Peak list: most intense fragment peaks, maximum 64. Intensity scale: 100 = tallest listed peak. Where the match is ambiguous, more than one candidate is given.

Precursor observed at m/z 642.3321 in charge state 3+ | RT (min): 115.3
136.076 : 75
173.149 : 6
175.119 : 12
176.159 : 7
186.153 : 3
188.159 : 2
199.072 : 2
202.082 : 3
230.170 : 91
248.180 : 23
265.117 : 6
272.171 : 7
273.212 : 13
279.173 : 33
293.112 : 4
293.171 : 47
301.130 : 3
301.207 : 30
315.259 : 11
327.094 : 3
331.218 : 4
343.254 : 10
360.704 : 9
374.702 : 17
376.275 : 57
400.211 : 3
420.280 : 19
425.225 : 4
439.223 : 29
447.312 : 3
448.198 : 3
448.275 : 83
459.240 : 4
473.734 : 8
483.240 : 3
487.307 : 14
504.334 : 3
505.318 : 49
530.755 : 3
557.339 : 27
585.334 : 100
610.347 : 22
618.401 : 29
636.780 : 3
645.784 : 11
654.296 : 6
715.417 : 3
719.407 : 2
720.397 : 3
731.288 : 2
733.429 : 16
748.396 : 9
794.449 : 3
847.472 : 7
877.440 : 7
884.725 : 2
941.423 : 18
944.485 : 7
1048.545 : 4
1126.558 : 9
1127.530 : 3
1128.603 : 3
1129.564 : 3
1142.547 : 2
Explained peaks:
ion	m/z
y1+	376.275
y2+	505.318
y3+	618.401
y4+	733.429
y5+	847.472
y7+	1048.545
b1+	301.207
b2+	448.275
b3+	585.334
b3++	293.171
b4+	748.396
b4++	374.702
b5+	877.440
b5++	439.223
b9++	654.296
y2-H2O+	487.307
y4-H2O+	715.417
y6-NH3+	944.485
b6-H2O++	473.734
b7-H2O++	530.755
b9-NH3++	645.784
a1+	273.212
a2+	420.280
a3+	557.339
a4+	720.397
int(SN)	202.082
int(YE-CO)	265.117
int(YE)	293.112
int(HY)	301.130
int(FHY)	448.198
immonium Y	136.076
tag ion	230.170
Rank 1: [TMT6plex]-AFHYESNNDLEK[TMT6plex] [0.99]
Chemical formula: C80[13C]8H131N19[15N]2O27 | Calculated mass: 1923.9732 Da | Error: +0.6 ppm | Bond coverage: 10 of 11 | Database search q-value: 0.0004 | Protein match: Rho GTPase-activating protein 45 (ARHGAP45, Q92619) | Protein positions: 189-200

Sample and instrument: organism=Homo sapiens. The sample: material: lung tissue; clinical group: never-smoker lung adenocarcinoma without EGFR or ALK alteration; extract: tryptic peptides, high-pH reversed-phase fraction, global proteome; fraction: 9. The proteins were cleaved with trypsin. For these measurements the instrument was Q Exactive and fragmentation was done by HCD.